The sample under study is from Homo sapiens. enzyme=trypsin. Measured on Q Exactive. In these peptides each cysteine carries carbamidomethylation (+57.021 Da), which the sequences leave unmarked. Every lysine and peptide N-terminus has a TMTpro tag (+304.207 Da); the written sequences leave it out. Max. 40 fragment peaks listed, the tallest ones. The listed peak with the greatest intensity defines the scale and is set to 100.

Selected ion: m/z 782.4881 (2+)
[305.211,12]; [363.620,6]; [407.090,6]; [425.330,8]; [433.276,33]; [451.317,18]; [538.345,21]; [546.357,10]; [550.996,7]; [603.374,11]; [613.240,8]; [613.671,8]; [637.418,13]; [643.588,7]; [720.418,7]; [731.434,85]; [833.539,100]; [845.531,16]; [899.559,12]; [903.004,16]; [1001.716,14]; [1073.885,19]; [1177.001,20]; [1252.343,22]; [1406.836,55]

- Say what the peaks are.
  {"451.317": "y1 +K", "538.345": "y2 +S", "637.418": "y3 +V", "833.539": "y5 +PV", "433.276": "b1 +Q", "546.357": "b2 +L", "603.374": "b3 +G", "731.434": "b4 +Q", "305.211": "cleaved tag"}

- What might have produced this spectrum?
  1. QLGQPVVSK: 99%

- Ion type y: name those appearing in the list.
  y1, y2, y3 and y5.

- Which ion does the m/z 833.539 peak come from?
  m/z 833.539 corresponds to y5, i.e. the last 5 residues (PVVSK), charge 1+.

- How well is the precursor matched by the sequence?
  The error is -1.6 ppm, given a calculated m/z of 782.4893.

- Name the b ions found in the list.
  b1, b2, b3 and b4.